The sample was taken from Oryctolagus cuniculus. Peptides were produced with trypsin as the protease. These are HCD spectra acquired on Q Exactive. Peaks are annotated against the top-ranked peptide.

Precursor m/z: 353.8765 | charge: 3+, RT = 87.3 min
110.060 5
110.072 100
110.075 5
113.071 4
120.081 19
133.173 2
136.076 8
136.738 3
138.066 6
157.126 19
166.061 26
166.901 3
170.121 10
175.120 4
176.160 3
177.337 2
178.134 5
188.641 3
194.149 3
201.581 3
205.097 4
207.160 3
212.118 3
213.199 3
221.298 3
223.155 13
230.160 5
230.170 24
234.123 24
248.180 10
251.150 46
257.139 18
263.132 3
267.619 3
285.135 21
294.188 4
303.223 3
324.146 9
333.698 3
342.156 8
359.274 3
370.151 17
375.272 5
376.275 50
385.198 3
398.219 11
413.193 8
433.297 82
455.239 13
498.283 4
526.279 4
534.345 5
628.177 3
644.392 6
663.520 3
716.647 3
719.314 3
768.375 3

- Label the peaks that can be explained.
  y(1) +K(tmt) at 376.275, y(1)++ at 188.641, y(2) +G at 433.297, y(3) +T at 534.345, b(2) +IH at 251.150, b(3) +F at 398.219, b(4) +G at 455.239, b(5) +A at 526.279, y(4)-H2O++ at 294.188, y(5)-H2O at 644.392, a(2) at 223.155, a(5) at 498.283, internal FG at 205.097, internal HF-CO at 257.139, internal HF at 285.135, internal HFG at 342.156, internal HFGA at 413.193, imm H at 110.072, imm F at 120.081, cleaved tag at 230.170

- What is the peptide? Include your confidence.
  IHFGATGK(tmt)
Confidence: near certain, 99%